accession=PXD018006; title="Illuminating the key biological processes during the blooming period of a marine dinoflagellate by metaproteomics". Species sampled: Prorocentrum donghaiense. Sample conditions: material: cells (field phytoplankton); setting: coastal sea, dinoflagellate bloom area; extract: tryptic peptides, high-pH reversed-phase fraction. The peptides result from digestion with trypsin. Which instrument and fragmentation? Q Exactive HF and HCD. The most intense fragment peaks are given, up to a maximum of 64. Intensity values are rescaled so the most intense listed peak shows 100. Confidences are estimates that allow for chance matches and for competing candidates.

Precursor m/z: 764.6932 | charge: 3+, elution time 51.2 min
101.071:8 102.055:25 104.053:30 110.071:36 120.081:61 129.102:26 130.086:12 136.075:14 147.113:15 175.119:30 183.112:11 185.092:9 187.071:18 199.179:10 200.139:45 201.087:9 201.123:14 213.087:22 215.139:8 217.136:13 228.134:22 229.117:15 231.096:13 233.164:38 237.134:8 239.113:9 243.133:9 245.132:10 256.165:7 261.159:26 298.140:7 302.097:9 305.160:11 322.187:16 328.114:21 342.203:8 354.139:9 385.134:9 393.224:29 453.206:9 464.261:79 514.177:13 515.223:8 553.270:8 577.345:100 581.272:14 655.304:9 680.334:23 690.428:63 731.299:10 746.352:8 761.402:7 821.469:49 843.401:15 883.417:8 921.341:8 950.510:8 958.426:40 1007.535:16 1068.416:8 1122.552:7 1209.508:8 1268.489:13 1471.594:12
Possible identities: {"NLSEHVYDPDDGEMLLAAFR": 0.99}
Chemical formula: C100H150N26O34S
Bond coverage: 15 of 19
Protein: EF-hand domain-containing protein (PCOR1329_LOCUS81780, A0ABN9Y771)
Residues the ladder does not order: N1-L2, S3-H5, P9-D10
Labelled peaks:
101.071 8 n/a
102.055 25 immonium E
104.053 30 immonium M
110.071 36 immonium H
120.081 61 immonium F
129.102 26 n/a
130.086 12 n/a
136.075 14 immonium Y
147.113 15 n/a
175.119 30 y1
183.112 11 LS-H2O internal
185.092 9 DP-CO internal
187.071 18 GE internal
199.179 10 n/a
200.139 45 a2
201.087 9 n/a
201.123 14 LS internal
213.087 22 DP internal
215.139 8 n/a
217.136 13 ML-CO internal
228.134 22 b2
229.117 15 n/a
231.096 13 n/a
233.164 38 n/a
237.134 8 HV internal
239.113 9 n/a
243.133 9 n/a
245.132 10 ML internal
256.165 7 LAA internal
261.159 26 n/a
298.140 7 b3-NH3
302.097 9 DGE internal
305.160 11 y2-NH3
322.187 16 y2
328.114 21 DPD internal
342.203 8 n/a
354.139 9 SEH internal
385.134 9 PDDG internal
393.224 29 y3
453.206 9 SEHV internal
464.261 79 y4
514.177 13 PDDGE internal
515.223 8 HVYD internal
553.270 8 y10-NH3++
577.345 100 y5
581.272 14 b5
655.304 9 n/a
680.334 23 b6
690.428 63 y6
731.299 10 n/a
746.352 8 n/a
761.402 7 n/a
821.469 49 y7
843.401 15 b7
883.417 8 n/a
921.341 8 n/a
950.510 8 y8
958.426 40 b8
1007.535 16 y9
1068.416 8 n/a
1122.552 7 y10
1209.508 8 n/a
1268.489 13 n/a
1471.594 12 b13